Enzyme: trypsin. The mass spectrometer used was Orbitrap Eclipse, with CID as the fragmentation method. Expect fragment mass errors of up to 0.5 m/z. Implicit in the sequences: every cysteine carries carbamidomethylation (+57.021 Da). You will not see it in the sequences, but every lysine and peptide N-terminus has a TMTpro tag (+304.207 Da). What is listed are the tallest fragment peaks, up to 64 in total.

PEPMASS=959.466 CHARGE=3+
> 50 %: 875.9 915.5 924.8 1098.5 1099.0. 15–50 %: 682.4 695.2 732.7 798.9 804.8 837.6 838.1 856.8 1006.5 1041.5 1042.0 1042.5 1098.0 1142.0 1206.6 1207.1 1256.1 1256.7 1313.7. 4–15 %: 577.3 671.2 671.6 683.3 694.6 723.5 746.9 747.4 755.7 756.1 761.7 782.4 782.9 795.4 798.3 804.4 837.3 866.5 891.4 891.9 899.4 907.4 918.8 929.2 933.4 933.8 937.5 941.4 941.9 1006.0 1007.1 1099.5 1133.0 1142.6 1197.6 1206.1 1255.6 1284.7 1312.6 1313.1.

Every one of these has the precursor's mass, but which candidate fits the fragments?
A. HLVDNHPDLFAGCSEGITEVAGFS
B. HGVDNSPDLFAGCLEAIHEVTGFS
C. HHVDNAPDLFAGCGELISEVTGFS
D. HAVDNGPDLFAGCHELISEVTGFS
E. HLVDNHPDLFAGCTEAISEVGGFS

Chosen: E (HLVDNHPDLFAGCTEAISEVGGFS). The b and y ions that match come to 6 for A, 4 for B, 3 for C, 3 for D and 16 for E.

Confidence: 99%
Labelled peaks:
y6-H2O: 577.3
y7: 682.4
y7 iso1: 683.3
b16+++: 695.2
b17+++: 732.7
y8: 795.4
b19+++: 804.8
b20+++: 837.6
b21+++: 856.8
y9: 866.5
b22+++: 875.9
b23+++: 924.8
b14++: 941.9
b15++: 1006.0
b16++: 1042.0
b17++: 1098.5
b18++: 1142.0
b19++: 1206.1
b20++: 1256.1
y12: 1256.7
y13: 1313.7